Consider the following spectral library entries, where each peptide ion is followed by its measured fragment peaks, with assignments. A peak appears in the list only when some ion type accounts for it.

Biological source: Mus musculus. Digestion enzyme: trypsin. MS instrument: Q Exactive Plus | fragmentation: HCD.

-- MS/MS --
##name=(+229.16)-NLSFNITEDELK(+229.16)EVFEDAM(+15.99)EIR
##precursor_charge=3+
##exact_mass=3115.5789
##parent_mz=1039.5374
# mz	height	label
120.08	113	immonium F
158.09	76	y1-NH3+
175.12	344	y1+
215.14	31	int. IT
230.17	521	whole tag
271.18	53	y2-NH3+
288.20	411	y2+
316.22	94	a1+
344.21	380	b1+
417.24	41	y3+
429.30	122	a2+
457.30	178	b2+
500.28	28	y4-CH4SO+
526.32	32	b3-H2O+
544.33	172	b3+
571.32	394	y5-CH4SO+
635.32	108	y5+
663.40	32	a4+
686.34	69	y6-CH4SO+
691.40	72	b4+
777.44	30	a5+
805.44	208	b5+
815.39	35	y7-CH4SO+
890.53	30	a6+
918.52	98	b6+
932.01	74	b12++
962.45	62	y8-CH4SO+
996.53	93	b13++
1018.20	460	p-CH4SO+++
1018.53	999	p-CH4SO+++ isotope
1019.56	43	b7+
1046.07	48	b14++
1061.52	55	y9-CH4SO+
1190.57	49	y10-CH4SO+
1241.64	94	b17++
1263.64	108	b9+
1392.68	51	b10+
Confidence in the match: 90%

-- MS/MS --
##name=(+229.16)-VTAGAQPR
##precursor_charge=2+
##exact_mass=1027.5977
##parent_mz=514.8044
# mz	height	label
101.07	95	immonium Q
112.09	97	immonium R-NH3
158.09	201	y1-NH3+
175.12	365	y1+
230.11	35	int. TAG
230.17	999	whole tag
255.14	568	y2-NH3+
272.17	154	y2+
301.15	41	int. TAGA
301.24	278	a1+
329.24	252	b1+
430.29	35	b2+
501.32	112	b3+
528.29	34	y5+
558.35	285	b4+
599.32	94	y6+
601.39	116	a5+
629.38	281	b5+
700.37	259	y7+
729.44	88	a6+
757.44	195	b6+
Confidence in the match: 99%

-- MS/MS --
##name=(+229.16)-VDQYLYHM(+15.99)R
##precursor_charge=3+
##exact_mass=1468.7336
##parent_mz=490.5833
# mz	height	label
101.07	24	immonium Q
110.07	228	immonium H
136.08	999	immonium Y
158.09	50	y1-NH3+
175.12	218	y1+
198.11	69	y3-CH4SO++
230.11	54	y3++
230.17	334	whole tag
258.16	106	y2-CH4SO+
273.13	29	int. YH-CO
279.64	22	y4-CH4SO++
301.13	97	int. YH
301.24	55	a1+
311.64	24	y4++
322.15	35	y2+
329.24	90	b1+
395.21	227	y3-CH4SO+
414.21	22	int. LYH
444.26	405	b2+
459.21	58	y3+
544.33	93	a3+
558.28	436	y4-CH4SO+
572.32	497	b3+
622.27	71	y4+
671.36	127	y5-CH4SO+
707.39	127	a4+
735.39	209	b4+
848.47	40	b5+
Confidence in the match: 99%

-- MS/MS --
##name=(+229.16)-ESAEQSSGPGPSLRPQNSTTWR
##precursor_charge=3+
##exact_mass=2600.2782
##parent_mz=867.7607
# mz	height	label
101.07	94	immonium Q
112.09	129	immonium R-NH3
155.08	95	int. GP
158.09	176	y1-NH3+
159.09	436	immonium W
175.12	999	y1+
212.10	83	int. GPG
230.17	951	whole tag
288.13	81	int. TW
331.22	291	a1+
344.17	139	y2-NH3+
359.21	454	b1+
361.20	93	y2+
446.24	269	b2+
462.24	94	y3+
489.29	89	a3+
517.28	311	b3+
618.33	106	a4+
646.32	439	b4+
746.38	96	a5+
774.38	312	b5+
798.91	109	y14++
806.90	213	b14++
861.41	166	b6+
861.76	145	p-H2O+++
862.09	403	p-NH3+++
914.45	160	y17++
948.44	153	b7+
972.45	88	y8-NH3+
978.48	119	y18++
978.98	225	y18++ isotope
989.47	662	y8+
1005.46	256	b8+
1122.03	197	y21++
1122.54	335	y21++ isotope
1128.54	94	y9-NH3+
1214.07	146	b21++
1425.71	107	y12-NH3+
Confidence in the match: 99%